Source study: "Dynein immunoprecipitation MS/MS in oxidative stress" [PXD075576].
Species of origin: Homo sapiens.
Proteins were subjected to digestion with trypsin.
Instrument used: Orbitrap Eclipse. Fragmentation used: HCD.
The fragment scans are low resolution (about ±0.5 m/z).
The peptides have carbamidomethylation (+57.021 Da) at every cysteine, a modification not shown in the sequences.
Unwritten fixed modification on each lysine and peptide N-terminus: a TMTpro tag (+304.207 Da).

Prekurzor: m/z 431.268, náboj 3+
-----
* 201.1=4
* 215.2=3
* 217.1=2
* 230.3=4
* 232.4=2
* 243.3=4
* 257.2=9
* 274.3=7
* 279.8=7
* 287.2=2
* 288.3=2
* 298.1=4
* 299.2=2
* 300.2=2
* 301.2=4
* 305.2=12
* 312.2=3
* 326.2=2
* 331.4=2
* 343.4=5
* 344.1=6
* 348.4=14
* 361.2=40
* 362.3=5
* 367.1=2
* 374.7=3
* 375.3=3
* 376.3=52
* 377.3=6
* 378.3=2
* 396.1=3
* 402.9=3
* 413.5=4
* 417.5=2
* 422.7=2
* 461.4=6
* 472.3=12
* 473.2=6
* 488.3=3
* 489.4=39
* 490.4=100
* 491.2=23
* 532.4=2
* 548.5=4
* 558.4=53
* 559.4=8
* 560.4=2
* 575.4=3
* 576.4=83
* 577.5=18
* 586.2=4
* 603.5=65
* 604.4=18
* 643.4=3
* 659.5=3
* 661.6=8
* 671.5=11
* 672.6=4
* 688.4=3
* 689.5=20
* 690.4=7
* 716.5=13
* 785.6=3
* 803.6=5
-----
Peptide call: AISLIESVR
Confidence: 99%
Formula: C51[13C]7H103N13[15N]2O17
Calculated monoisotopic mass: 1290.7832 Da
Bonds covered: 7 of 8
Measured neutral mass: 1290.782 Da
Specificity: one end was not made by the enzyme
Identified fragments: 257.2 (y(2)-NH3), 274.3 (y(2)), 348.4 (a(1)), 361.2 (y(3)), 362.3 (y(3) isotope), 376.3 (b(1)), 377.3 (b(1) isotope), 461.4 (a(2)), 472.3 (y(4)-H2O), 489.4 (b(2)), 490.4 (y(4)), 491.2 (y(4) isotope), 548.5 (a(3)), 558.4 (b(3)-H2O), 559.4 (b(3)-H2O isotope), 576.4 (b(3)), 577.5 (b(3) isotope), 603.5 (y(5)), 604.4 (y(5) isotope), 671.5 (b(4)-H2O), 672.6 (b(4)-H2O isotope), 689.5 (b(4)), 690.4 (b(4) isotope), 716.5 (y(6)), 803.6 (y(7))